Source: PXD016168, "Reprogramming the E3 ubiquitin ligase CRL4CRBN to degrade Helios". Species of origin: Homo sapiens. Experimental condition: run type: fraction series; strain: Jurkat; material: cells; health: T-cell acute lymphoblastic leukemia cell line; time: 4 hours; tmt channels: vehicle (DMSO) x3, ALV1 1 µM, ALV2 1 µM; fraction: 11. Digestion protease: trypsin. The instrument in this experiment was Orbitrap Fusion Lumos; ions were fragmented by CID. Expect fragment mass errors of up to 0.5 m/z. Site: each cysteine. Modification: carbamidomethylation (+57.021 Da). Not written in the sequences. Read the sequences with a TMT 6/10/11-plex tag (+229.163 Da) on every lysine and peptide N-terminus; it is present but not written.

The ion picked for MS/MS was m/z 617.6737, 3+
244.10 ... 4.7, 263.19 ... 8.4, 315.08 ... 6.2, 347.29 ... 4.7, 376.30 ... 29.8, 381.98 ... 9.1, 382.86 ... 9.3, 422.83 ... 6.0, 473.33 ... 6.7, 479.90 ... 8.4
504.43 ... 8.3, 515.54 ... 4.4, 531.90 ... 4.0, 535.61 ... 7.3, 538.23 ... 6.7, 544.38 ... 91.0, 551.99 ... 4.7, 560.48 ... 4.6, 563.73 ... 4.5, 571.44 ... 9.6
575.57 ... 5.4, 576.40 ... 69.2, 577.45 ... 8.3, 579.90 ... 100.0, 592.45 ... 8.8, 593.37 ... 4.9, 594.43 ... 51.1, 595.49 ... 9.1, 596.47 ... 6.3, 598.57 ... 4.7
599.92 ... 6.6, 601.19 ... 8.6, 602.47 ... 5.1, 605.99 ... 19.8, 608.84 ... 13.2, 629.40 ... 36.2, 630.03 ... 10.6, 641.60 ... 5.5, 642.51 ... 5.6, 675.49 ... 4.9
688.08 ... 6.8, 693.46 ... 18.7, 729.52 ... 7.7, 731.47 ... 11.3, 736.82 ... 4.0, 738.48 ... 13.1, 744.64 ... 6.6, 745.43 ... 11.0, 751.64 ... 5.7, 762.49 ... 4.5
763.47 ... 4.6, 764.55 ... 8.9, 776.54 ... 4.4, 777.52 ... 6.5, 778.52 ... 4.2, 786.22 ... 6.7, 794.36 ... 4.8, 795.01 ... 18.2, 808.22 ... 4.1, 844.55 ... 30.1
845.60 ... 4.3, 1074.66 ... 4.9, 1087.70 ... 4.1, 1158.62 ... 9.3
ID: ICEVINEAVW(diox)K
Estimated probability: 90%
Modified residues: dioxidation on W10
Calculated mass: 1850.0014 Da
Share of listed intensity explained: 65%
Bond coverage: 7 of 10
Protein match: Tripeptidyl-peptidase 2 (TPP2, P29144)
Residues: 341-351
Measured neutral mass: 1849.999 Da
Stretches of unproven order: I1-V4
Peak labels:
mz,ion
347.29,y3++
376.30,y1
382.86,y4++
422.83,b5++
479.90,b6++
504.43,y6++
544.38,b7++
576.40,y2-H2O
577.45,y2-H2O isotope
579.90,b8++
594.43,y2
595.49,y2 isotope
629.40,b9++
693.46,y3
729.52,b10-H2O++
731.47,b4
738.48,b10++
764.55,y4
844.55,b5
845.60,b5 isotope
1087.70,b7
1158.62,b8